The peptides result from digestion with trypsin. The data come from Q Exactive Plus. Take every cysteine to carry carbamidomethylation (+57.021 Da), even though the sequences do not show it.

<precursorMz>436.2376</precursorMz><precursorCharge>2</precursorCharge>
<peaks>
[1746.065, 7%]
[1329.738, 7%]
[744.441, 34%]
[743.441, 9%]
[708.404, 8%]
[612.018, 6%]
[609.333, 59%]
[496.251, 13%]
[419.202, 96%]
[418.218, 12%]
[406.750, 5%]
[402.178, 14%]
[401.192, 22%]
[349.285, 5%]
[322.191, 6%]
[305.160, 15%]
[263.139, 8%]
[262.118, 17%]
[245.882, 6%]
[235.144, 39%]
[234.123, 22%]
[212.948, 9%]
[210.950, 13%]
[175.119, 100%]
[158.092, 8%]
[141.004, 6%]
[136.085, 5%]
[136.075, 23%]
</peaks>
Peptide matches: {"YVSSIFR": "95%"}
Elemental formula: C41H62N10O11
Monoisotopic mass: 870.4600 Da
Mass error: +0.8 ppm
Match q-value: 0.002
Order not fixed by the main ion series: S3-I5
Peaks accounted for:
y1: 175.119
y2: 322.191
y5: 609.333
y6: 708.404
b2: 263.139
y1-NH3: 158.092
y2-NH3: 305.160
a2: 235.144
Y immonium: 136.075